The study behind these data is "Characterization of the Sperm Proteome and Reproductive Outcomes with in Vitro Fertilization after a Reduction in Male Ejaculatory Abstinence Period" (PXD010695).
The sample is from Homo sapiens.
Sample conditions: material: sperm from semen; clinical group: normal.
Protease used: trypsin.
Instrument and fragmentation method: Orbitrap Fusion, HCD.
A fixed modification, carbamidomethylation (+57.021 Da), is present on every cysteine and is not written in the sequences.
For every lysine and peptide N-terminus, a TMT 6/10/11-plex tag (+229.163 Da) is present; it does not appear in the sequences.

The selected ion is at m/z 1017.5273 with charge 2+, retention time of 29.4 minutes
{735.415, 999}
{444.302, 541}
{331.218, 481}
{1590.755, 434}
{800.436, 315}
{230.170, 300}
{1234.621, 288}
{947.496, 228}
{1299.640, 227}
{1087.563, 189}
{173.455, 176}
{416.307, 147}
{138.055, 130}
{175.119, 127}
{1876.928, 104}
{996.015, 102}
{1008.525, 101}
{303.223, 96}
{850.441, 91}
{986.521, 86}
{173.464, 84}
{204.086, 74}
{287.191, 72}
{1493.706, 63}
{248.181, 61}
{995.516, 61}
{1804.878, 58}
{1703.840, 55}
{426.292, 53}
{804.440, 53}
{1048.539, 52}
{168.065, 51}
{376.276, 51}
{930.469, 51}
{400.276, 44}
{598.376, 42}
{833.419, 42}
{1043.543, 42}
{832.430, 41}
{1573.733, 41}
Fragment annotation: 175.119 y1 +R; 735.415 y6; 850.441 y7 +N[Deamidated]; 947.496 y8 +P; 1048.539 y9 +T; 1234.621 y10 +W; 1493.706 y13 +GSD; 1590.755 y14 +P; 1703.840 y15 +L; 331.218 b1 +T; 444.302 b2 +L; 598.376 b4 +PG; 800.436 b6 +SD; 986.521 b7 +W; 1087.563 b8 +T; 1299.640 b10 +PN[Deamidated]; 832.430 y7-H2O; 833.419 y7-NH3; 930.469 y8-NH3; 1573.733 y14-NH3; 426.292 b2-H2O; 303.223 a1; 416.307 a2; 1008.525 prec-H2O++; 230.170 cleaved tag
Match: TLPGSDWTPN[Deamidated]AQFITR, 0.99
Modified residues: deamidation on N10; Calculated monoisotopic mass: 2033.0421 Da; Precursor mass error: -1.0 ppm; Explained intensity: 81%; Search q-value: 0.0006; Protein match: Methionine--tRNA ligase, cytoplasmic (MARS1, P56192); Position in protein: 468-483; Taxon: Homo sapiens; Observed mass: 2033.040 Da; Residues whose order the peaks leave open: S5-D6, A11-T15